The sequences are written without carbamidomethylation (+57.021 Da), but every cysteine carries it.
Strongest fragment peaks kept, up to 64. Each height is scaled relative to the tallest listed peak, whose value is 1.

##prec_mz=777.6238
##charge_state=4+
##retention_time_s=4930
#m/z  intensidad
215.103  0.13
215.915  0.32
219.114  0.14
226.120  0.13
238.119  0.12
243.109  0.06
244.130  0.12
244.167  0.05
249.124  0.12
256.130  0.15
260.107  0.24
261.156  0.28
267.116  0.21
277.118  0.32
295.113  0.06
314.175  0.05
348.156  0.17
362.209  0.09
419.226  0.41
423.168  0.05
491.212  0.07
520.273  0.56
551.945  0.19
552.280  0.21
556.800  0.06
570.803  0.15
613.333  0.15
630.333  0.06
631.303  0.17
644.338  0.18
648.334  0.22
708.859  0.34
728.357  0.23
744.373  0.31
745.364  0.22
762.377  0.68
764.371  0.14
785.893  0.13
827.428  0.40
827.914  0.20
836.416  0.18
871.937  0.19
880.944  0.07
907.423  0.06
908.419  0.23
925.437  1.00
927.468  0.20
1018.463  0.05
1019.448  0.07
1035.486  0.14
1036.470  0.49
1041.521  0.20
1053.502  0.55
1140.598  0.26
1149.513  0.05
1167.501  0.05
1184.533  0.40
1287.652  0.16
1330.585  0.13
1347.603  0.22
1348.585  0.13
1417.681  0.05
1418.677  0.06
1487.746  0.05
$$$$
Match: ANKGNKDVVDVFEATTAYMQYNQTGTNK 99%
Modifications: none
Molecular formula: C133H207N37O47S
Mass error: -0.2 ppm
Matched intensity: 80%
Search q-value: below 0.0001
Protein's organism: Streptococcus mutans
Neutral mass: 3106.466 Da
Order not fixed by the main ion series: A1-K6, V9-D10, T15-A17, N27-K28
Labelled peaks: 925.44 = y8, 762.38 = y7, 520.27 = y5, 1053.50 = y9, 1036.47 = y9-NH3, 419.23 = y4, 827.43 = b8, 1184.53 = y10, 708.86 = b13++, 277.12 = int. FE, 744.37 = b14++, 261.16 = y2, 1140.60 = b11, 260.11 = int. MQ, 728.36 = b7, 908.42 = y8-NH3, 648.33 = y6, 1347.60 = y11, 267.12 = int. YM-CO, 1041.52 = b10, 871.94 = b17-H2O++, 644.34 = b12++, 836.42 = b16-H2O++, 348.16 = int. FEA, 631.30 = y6-NH3, 1287.65 = b12, 570.80 = b11++, 613.33 = b6, 1035.49 = y9-H2O, 785.89 = b15-H2O++, 215.10 = int. DV, 1330.59 = y11-NH3, 249.12 = int. FE-CO, 244.13 = y2-NH3, 362.21 = y3, 880.94 = b17++, 491.21 = int. DVFE, 630.33 = y6-H2O, 243.11 = int. NQ, 295.11 = int. YM, 907.42 = y8-H2O, 1487.75 = b14, 423.17 = int. YMQ, 1167.50 = y10-NH3

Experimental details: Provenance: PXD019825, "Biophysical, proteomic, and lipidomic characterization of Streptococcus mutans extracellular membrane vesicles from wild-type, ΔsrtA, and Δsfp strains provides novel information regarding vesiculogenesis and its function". The sample is from Streptococcus mutans serotype C. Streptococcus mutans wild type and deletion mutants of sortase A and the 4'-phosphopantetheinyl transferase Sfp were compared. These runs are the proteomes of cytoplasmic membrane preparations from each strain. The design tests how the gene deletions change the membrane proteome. Recorded for this sample: material: cytoplasmic membrane; medium: Terleckyj defined medium; genotype: sfp deletion. Protease used: trypsin. Acquired on Q Exactive HF.